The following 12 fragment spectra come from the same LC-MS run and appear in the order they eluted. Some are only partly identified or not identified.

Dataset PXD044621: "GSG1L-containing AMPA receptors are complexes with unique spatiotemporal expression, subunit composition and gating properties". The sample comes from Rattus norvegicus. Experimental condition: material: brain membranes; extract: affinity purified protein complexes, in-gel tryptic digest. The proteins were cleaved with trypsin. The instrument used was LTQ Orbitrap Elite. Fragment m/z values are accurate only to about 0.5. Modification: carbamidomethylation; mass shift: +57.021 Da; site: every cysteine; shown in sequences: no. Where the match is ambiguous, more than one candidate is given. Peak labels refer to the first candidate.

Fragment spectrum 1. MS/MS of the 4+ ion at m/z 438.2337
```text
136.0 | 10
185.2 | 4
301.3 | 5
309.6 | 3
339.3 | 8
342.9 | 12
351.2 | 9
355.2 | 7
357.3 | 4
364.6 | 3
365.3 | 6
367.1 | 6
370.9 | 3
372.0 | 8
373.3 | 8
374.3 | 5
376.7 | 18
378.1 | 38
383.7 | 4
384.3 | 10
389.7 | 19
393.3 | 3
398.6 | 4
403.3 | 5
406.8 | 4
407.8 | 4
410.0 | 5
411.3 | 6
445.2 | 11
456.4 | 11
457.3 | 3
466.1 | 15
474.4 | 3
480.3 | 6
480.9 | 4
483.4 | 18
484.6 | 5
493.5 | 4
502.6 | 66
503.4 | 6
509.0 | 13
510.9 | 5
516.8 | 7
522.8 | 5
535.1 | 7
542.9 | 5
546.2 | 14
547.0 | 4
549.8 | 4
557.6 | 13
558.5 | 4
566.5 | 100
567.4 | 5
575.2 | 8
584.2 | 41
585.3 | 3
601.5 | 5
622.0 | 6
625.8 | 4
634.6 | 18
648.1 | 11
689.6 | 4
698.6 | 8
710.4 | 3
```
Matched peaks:
445.2 → y8^2
502.6 → y9^2
584.2 → y10^2
634.6 → y11^2
456.4 → y12^3
384.3 → b4
483.4 → b5
566.5 → b6-H2O or b11^2
136.0 → imm. Y
484.6 → b5 M+1
Best candidate: KLAAVTYNGVDN[Deamidated]NKNK 0.45; else KLAAVTYNGVDNN[Deamidated]KNK 0.25; else KLAAVTYNGVDNNKN[Deamidated]K 0.20
Positional isomers that this scan does not fully resolve.

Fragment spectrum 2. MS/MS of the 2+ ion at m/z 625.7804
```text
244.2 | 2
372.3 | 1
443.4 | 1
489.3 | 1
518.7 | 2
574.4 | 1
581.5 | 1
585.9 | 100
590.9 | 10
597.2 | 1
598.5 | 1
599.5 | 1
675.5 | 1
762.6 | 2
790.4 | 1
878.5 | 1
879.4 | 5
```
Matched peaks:
244.2 → y2
372.3 → y3
443.4 → y4
489.3 → b4
879.4 → b8
790.4 → b7-H2O
Best candidate: [Formyl]-SVNCSTMAQPK 0.35; else S[Formyl]VNCSTMAQPK 0.05
Positional isomers that this scan does not fully resolve.

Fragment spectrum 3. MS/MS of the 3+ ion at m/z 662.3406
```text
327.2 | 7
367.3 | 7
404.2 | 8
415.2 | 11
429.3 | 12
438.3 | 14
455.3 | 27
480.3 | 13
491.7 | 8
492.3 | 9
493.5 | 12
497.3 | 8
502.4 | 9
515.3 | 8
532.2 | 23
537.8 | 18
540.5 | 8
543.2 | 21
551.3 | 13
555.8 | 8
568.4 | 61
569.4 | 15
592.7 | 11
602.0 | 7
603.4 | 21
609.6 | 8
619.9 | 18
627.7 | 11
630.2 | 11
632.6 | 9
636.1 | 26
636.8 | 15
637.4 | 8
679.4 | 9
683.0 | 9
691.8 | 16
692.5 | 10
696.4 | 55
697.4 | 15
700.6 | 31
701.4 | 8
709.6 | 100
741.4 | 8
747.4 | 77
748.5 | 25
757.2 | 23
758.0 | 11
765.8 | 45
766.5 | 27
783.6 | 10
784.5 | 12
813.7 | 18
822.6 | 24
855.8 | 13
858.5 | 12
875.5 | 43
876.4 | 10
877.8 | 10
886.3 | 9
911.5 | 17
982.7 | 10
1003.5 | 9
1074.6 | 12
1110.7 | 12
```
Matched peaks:
404.2 → y3
532.2 → y4
603.4 → y5
747.4 → y7
875.5 → y8
1003.5 → y9
502.4 → y9^2
1074.6 → y10
537.8 → y10^2
602.0 → y11^2
709.6 → y13^2
765.8 → y14^2
822.6 → y15^2
455.3 → b5
568.4 → b6
696.4 → b7
911.5 → b9
982.7 → b10
491.7 → b10^2
1110.7 → b11
555.8 → b11^2
619.9 → b12^2
691.8 → b14^2
515.3 → y4-NH3
700.6 → y13-H2O^2
551.3 → b6-NH3
679.4 → b7-NH3
683.0 → b14-H2O^2
438.3 → b5-NH3 or y8^2
569.4 → b6 M+1
697.4 → b7 M+1
748.5 → y7 M+1
876.4 → y8 M+1
Best candidate: AAAQLLQSQAQQSGAQQT[Formyl]K 0.90
Elemental formula: C81H137N27O31

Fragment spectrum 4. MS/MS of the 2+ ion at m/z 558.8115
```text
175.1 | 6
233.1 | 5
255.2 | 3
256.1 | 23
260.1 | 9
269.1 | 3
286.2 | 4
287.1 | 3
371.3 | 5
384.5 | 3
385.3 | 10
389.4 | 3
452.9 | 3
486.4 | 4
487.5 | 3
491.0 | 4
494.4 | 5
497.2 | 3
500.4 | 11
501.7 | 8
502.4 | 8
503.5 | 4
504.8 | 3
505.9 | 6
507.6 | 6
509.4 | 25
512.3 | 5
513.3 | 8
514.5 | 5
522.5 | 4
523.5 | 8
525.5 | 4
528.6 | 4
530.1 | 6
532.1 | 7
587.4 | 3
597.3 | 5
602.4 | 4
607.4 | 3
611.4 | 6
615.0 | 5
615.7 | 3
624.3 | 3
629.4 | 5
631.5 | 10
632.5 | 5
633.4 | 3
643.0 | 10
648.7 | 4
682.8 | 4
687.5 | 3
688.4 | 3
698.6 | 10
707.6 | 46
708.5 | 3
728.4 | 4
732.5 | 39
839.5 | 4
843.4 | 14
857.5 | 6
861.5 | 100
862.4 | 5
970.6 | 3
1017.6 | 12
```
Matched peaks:
260.1 → y2
389.4 → y3
502.4 → y4
631.5 → y5
732.5 → y6
861.5 → y7
1017.6 → y8
509.4 → y8^2
256.1 → b2
385.3 → b3
486.4 → b4
728.4 → b6
857.5 → b7
970.6 → b8
371.3 → y3-H2O
843.4 → y7-H2O
500.4 → y8-H2O^2
597.3 → b5-H2O
839.5 → b7-H2O
632.5 → y5 M+1
862.4 → y7 M+1
Best candidate: VK[Formyl]ETELELK 0.90
Elemental formula: C49H85N11O18

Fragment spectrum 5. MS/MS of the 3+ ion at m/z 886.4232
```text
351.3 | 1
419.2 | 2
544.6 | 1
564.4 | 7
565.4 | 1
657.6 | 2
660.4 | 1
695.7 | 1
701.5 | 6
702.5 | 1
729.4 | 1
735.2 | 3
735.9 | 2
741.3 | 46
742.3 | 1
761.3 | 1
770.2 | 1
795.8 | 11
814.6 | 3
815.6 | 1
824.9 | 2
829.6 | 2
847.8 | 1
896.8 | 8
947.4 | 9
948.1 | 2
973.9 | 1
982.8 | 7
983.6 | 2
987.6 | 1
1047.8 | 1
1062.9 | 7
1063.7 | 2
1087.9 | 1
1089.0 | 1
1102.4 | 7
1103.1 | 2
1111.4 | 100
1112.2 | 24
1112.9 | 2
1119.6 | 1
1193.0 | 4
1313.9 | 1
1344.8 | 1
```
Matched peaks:
564.4 → y5
701.5 → y6
814.6 → y7
896.8 → y17^2
947.4 → y18^2
982.8 → y19^2
1062.9 → y20^2
1111.4 → y21^2
741.3 → y21^3
1193.0 → y22^2
795.8 → y22^3
419.2 → b4-H2O
565.4 → y5 M+1
702.5 → y6 M+1
815.6 → y7 M+1
Best candidate: [Formyl]-SASYPCATPRPGAPETTALHGGFQR 0.60; else S[Formyl]ASYPCATPRPGAPETTALHGGFQR 0.15; else SAS[Formyl]YPCATPRPGAPETTALHGGFQR 0.15
Positional isomers that this scan does not fully resolve.

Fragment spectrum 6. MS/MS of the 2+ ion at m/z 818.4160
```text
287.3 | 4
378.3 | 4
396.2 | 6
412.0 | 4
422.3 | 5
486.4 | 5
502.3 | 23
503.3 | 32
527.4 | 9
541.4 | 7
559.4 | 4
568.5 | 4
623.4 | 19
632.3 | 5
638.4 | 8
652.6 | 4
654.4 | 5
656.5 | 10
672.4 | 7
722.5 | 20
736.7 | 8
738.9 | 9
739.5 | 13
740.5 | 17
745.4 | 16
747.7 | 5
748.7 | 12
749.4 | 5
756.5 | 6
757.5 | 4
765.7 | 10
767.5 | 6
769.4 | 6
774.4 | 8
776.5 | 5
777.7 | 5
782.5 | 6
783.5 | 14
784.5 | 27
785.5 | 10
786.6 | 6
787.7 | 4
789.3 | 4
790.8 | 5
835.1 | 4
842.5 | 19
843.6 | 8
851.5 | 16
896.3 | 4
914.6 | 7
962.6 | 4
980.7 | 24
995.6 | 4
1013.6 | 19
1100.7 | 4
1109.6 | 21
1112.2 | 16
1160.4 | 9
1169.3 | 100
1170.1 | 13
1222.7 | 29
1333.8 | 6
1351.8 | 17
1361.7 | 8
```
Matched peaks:
422.3 → y3
623.4 → y5
722.5 → y6
851.5 → y7
980.7 → y8
1109.6 → y9
1222.7 → y10
1351.8 → y11
740.5 → y12^2
527.4 → b4
656.5 → b5
914.6 → b7
1013.6 → b8
1100.7 → b9
1361.7 → b11
745.4 → b12^2
962.6 → y8-H2O
638.4 → b5-H2O
767.5 → b6-H2O
995.6 → b8-H2O
Best candidate: [Formyl]-KKELEEEVSNFQK 0.85
Elemental formula: C71H114N18O26

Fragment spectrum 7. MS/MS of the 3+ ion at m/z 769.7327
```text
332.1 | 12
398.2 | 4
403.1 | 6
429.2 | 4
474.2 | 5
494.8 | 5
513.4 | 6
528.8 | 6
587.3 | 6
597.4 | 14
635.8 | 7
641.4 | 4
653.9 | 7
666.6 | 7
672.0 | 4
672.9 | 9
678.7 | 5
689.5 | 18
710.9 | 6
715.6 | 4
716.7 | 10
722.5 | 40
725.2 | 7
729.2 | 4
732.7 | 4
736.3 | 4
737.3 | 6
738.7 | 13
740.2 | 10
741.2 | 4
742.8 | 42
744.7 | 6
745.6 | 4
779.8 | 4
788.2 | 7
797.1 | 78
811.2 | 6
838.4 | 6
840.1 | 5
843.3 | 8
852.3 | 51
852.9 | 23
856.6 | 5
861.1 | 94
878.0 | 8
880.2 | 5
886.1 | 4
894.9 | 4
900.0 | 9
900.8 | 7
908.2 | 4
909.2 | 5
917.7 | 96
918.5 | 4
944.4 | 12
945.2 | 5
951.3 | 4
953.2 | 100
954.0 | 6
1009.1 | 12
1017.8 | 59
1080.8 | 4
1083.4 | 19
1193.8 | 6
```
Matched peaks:
513.4 → y4
641.4 → y5
856.6 → y7
1193.8 → y10
597.4 → y10^2
653.9 → y11^2
689.5 → y12^2
797.1 → y14^2
861.1 → y15^2
917.7 → y16^2
953.2 → y17^2
1017.8 → y18^2
1083.4 → y19^2
722.5 → y19^3
403.1 → b4
474.2 → b5
587.3 → b6
672.9 → y18-H2O^3
740.2 → y20-H2O^3
944.4 → y17-H2O^2 or y17-NH3^2
Best candidate: AAMEALQSQALHAT[Formyl]SQQPLRK 0.75; else AAMEALQSQALHATS[Formyl]QQPLRK 0.10
Positional isomers that this scan does not fully resolve.

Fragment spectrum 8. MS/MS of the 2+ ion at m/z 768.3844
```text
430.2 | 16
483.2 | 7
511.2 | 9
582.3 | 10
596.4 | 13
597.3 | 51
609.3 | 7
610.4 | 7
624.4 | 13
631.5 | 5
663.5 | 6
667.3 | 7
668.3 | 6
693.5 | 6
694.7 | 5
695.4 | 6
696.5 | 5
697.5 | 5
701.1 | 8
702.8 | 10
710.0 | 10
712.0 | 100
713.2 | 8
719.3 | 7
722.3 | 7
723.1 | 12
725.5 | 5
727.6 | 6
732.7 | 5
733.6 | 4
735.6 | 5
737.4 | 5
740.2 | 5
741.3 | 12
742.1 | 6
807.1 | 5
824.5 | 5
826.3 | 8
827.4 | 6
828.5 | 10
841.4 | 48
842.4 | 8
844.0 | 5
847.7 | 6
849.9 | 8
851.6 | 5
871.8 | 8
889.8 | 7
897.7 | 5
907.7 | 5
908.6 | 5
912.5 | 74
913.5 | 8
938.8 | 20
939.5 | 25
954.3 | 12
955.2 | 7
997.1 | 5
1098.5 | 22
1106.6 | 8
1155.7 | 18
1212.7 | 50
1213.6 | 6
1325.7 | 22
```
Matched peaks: none made
Best candidate: no reliable match

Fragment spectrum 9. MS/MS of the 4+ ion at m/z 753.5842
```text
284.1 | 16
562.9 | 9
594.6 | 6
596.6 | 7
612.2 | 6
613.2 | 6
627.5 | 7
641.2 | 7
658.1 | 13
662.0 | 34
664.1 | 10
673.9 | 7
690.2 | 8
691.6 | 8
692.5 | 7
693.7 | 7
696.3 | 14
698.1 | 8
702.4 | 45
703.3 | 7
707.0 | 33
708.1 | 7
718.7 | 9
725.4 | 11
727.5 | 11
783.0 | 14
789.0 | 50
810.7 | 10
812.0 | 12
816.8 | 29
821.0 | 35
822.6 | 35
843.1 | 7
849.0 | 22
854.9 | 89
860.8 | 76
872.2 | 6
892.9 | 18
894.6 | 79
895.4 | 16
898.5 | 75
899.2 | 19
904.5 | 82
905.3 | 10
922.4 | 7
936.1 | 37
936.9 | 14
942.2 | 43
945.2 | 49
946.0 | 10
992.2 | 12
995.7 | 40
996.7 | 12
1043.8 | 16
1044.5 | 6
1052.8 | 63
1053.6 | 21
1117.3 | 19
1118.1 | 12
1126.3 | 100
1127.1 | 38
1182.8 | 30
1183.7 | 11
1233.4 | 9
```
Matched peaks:
627.5 → y10^2
821.0 → y13^2
894.6 → y14^2
596.6 → y14^3
945.2 → y15^2
995.7 → y16^2
664.1 → y16^3
1052.8 → y17^2
702.4 → y17^3
1126.3 → y18^2
1182.8 → y19^2
789.0 → y19^3
1233.4 → y20^2
822.6 → y20^3
284.1 → b3-H2O
Best candidate: STLMNTLFNTTFET[Formyl]EEASHHEECVR 0.50; else STLMNTLFNTTFETEEAS[Formyl]HHEECVR 0.30
Positional isomers that this scan does not fully resolve.

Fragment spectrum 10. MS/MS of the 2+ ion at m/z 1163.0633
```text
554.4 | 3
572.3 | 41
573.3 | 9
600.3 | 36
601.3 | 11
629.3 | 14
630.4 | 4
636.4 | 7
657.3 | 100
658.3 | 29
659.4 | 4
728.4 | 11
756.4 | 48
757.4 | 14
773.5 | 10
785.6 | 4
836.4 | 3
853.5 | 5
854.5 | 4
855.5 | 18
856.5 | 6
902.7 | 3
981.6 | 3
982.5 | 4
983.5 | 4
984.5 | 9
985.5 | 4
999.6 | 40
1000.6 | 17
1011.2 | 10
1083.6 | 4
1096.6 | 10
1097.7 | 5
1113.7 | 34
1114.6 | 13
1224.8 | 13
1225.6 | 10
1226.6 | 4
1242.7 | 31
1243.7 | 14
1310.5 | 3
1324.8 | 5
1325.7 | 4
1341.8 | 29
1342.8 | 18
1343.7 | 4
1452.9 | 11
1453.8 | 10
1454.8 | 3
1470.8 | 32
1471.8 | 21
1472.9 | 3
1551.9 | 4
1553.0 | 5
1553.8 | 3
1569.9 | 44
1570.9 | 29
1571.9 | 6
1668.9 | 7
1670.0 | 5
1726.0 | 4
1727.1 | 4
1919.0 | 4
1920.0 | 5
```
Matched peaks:
657.3 → y6
756.4 → y7
984.5 → y9
1243.7 → y11
1471.8 → y13
1570.9 → y14
1919.0 → y17
1341.8 → b11
1569.9 → b13
1668.9 → b14
983.5 → b17^2
853.5 → y8-H2O
1553.0 → y14-H2O
1096.6 → y19-H2O^2
836.4 → b7-H2O
1324.8 → b11-NH3
658.3 → y6 M+1
757.4 → y7 M+1
985.5 → y9 M+1
1325.7 → b11-NH3 M+1
1342.8 → b11 M+1
1472.9 → y13 M+1
1571.9 → y14 M+1
1670.0 → b14 M+1
1920.0 → y17 M+1
Best candidate: DQYANYVVQ[Deamidated]KMIDVAEPGQR 0.70

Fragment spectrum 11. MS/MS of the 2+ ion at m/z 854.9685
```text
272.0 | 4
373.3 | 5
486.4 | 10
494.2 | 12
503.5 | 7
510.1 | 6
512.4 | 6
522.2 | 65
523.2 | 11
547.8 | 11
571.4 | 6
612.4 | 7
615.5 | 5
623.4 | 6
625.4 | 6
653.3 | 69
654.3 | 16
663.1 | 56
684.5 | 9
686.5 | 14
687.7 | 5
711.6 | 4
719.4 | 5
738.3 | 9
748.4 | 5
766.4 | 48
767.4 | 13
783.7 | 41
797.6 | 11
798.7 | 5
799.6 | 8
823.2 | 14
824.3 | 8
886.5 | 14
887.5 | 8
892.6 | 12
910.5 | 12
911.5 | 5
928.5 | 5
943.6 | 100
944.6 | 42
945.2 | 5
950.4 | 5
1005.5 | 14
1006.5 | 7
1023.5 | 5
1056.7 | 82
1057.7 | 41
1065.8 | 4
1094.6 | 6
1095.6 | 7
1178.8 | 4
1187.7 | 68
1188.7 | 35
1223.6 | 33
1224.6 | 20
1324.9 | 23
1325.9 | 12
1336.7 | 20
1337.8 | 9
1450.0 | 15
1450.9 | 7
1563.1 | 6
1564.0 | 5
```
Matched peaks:
373.3 → y3
486.4 → y4
615.5 → y5
686.5 → y6
799.6 → y7
886.5 → y8
943.6 → y9
1056.7 → y10
1187.7 → y11
1324.9 → y12
663.1 → y12^2
719.4 → y13^2
783.7 → y15^2
522.2 → b5
653.3 → b6
766.4 → b7
910.5 → b9
1023.5 → b10
512.4 → b10^2
1094.6 → b11
547.8 → b11^2
1223.6 → b12
612.4 → b12^2
1336.7 → b13
1450.0 → b14
1563.1 → b15
748.4 → b7-H2O
892.6 → b9-H2O
1005.5 → b10-H2O
494.2 → a5
625.4 → a6
738.3 → a7
523.2 → b5 M+1
654.3 → b6 M+1
767.4 → b7 M+1
887.5 → y8 M+1
911.5 → b9 M+1
944.6 → y9 M+1
1057.7 → y10 M+1
1188.7 → y11 M+1
1224.6 → b12 M+1
1325.9 → y12 M+1
1337.8 → b13 M+1
1450.9 → b14 M+1
1564.0 → b15 M+1
Best candidate: [Formyl]-DGALHMIGSLAEILLK 0.80

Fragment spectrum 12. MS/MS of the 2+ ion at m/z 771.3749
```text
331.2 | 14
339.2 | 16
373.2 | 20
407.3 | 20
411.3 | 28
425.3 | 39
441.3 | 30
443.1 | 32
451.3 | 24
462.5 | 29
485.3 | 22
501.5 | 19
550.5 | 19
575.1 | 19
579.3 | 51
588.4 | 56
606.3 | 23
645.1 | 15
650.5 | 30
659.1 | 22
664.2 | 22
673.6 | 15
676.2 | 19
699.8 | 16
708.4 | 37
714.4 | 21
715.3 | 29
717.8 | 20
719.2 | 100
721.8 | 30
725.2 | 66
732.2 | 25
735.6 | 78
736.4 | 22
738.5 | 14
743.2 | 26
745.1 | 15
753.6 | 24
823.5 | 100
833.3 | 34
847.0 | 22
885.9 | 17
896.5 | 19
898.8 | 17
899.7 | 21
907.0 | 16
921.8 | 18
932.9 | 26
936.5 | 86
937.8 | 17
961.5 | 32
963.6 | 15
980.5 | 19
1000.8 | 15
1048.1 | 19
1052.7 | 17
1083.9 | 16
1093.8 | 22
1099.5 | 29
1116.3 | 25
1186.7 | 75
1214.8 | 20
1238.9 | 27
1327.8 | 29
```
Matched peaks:
451.3 → y3
579.3 → y4
708.4 → y5
823.5 → y6
936.5 → y7
1099.5 → y8
550.5 → y8^2
1186.7 → y9
650.5 → y10^2
443.1 → b4
606.3 → b5
719.2 → b6
963.6 → b8
425.3 → b4-H2O
588.4 → b5-H2O
Best candidate: [Formyl]-TIISYIDEQFER 0.80